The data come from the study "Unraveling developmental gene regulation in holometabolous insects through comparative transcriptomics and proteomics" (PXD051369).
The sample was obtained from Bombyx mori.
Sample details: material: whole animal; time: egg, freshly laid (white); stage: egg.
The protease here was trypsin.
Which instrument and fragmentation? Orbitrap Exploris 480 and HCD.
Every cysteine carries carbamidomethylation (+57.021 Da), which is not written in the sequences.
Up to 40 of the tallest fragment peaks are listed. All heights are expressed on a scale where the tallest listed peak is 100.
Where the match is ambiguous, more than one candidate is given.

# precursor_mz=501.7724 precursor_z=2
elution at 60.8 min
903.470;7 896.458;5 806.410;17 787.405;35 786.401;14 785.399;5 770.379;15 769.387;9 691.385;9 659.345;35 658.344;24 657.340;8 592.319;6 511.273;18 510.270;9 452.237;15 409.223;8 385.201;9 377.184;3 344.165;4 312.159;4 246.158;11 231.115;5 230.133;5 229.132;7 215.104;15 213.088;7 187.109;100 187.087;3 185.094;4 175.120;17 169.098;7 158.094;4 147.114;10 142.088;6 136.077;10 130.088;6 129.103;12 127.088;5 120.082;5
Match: VPDVCTALK
Confidence in the match: 0.90
Modifications: only the fixed ones; Chemical formula: C43H75N11O14S; Matched intensity: 17%; Species: Bombyx mori; Precursor neutral mass: 1001.530 Da
What each peak is: 806.41 y7; 452.24 y8++; 129.10 y1-H2O; 147.11 y1; 691.39 y6; 903.47 y8; 130.09 y1-NH3; 592.32 y5; 312.16 b3
Apparently also in the isolation window: DVQFTYAR, charge 2, m/z 500.25; its peaks: 175.12 y1; 215.10 b2; 246.16 y2; 409.22 y3; 510.27 y4; 657.34 y5; 785.40 y6